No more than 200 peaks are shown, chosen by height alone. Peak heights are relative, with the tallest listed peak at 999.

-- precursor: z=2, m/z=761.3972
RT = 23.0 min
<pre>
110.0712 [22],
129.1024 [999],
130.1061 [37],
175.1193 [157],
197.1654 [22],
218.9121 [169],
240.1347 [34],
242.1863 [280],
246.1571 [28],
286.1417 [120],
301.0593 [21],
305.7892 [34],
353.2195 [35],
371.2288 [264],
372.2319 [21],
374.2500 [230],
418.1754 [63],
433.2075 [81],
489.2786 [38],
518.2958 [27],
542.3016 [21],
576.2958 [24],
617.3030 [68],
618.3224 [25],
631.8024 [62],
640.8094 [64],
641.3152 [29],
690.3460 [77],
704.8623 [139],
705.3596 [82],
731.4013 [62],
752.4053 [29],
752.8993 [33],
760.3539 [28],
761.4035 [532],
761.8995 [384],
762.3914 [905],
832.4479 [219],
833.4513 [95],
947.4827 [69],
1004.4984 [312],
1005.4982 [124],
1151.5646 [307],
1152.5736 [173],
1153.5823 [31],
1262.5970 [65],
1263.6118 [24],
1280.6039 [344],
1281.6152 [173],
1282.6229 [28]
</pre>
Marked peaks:
- y1+, 175.12
- b2+, 242.19
- y2+, 246.16
- b3-H2O+, 353.22
- b3+, 371.23
- b3+ iso1, 372.23
- y3+, 374.25
- y4+, 489.28
- b4+, 518.30
- y10++, 576.30
- y5+, 618.32
- y11-H2O++, 631.80
- y11++, 640.81
- y11++ iso1, 641.32
- b6+, 690.35
- y12++, 704.86
- y12++ iso1, 705.36
- y6+, 731.40
- parent-H2O++, 752.41
- parent-NH3++, 752.90
- parent++, 761.40
- parent++ iso1, 761.90
- y7+, 832.45
- y7+ iso1, 833.45
- y8+, 947.48
- y9+, 1004.50
- y9+ iso1, 1005.50
- y10+, 1151.56
- y10+ iso1, 1152.57
- y10+ iso2, 1153.58
- y11-H2O+, 1262.60
- y11+, 1280.60
- y11+ iso1, 1281.62
- y11+ iso2, 1282.62
Peptide matches:
#1 LKEFGN[Deamidated]TLEDKAR 0.99
Mods: deamidation on N6
Elemental formula: C66H108N18O23
Monoisotopic mass: 1520.7835 Da
Bond coverage: 12 of 12
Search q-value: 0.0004
Protein's organism: Homo sapiens
Neutral mass: 1520.780 Da
Residues the ladder does not order: none

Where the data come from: The sample comes from Homo sapiens. The study characterises the protein composition of HDL particles isolated from plasma of non-diabetic hemodialysis patients and compares it with HDL from healthy potential kidney donors. Label-free quantification identifies HDL proteins that are more or less abundant in hemodialysis patients. Sample details: material: HDL from plasma; clinical group: hemodialysis, non-diabetic. Proteolysis: trypsin. Source instrument: Q Exactive.